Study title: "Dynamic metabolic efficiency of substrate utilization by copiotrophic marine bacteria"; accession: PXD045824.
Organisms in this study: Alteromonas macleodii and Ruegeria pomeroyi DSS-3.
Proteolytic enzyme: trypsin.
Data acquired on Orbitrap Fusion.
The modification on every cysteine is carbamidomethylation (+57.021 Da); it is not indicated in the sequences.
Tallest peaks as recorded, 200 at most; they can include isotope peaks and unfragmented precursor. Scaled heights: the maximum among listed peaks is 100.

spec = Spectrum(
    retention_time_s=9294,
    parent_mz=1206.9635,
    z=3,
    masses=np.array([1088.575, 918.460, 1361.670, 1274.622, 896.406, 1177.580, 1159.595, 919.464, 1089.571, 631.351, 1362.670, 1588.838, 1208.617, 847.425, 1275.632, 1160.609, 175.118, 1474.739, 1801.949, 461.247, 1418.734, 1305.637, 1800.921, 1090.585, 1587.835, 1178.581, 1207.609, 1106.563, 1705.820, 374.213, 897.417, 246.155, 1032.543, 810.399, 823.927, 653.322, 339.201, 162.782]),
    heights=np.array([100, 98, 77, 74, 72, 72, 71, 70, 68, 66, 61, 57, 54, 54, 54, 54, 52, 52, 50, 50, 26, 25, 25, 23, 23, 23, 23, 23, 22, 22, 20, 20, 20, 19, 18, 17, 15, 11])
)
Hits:
1. VLTSGHADDPLAQLSAELGGVLLSDAGLATDAVSGAAR - near certain
Formula: C154H256N44O56
Calculated mass: 3617.8537 Da
Precursor error: +4.1 ppm
Bond coverage: 20 of 37
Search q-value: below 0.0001
Protein: Thymidine phosphorylase (deoA, Q5LPB9)
Measured neutral mass: 3617.869 Da
Residues the ladder does not order: V1-D9, P10-L11, S15-E17, G19-V21, G27-L28, T30-D31, A32-V33, G35-A36
Peak assignments: 175.118 is y(1)+, 246.155 is y(2)+, 374.213 is y(4)+, 461.247 is y(5)+, 631.351 is y(7)+, 653.322 is b(13)++, 847.425 is y(9)+, 896.406 is b(9)+, 897.417 is b(9)+ isotope, 918.460 is y(10)+, 919.464 is y(10)+ isotope, 1088.575 is y(12)+, 1089.571 is y(12)+ isotope, 1106.563 is b(11)+, 1159.595 is y(13)+, 1177.580 is b(12)+, 1178.581 is b(12)+ isotope, 1274.622 is y(14)+, 1275.632 is y(14)+ isotope, 1305.637 is b(13)+, 1361.670 is y(15)+, 1362.670 is y(15)+ isotope, 1418.734 is b(14)+, 1474.739 is y(16)+, 1587.835 is y(17)+, 1705.820 is b(17)+, 1800.921 is y(20)+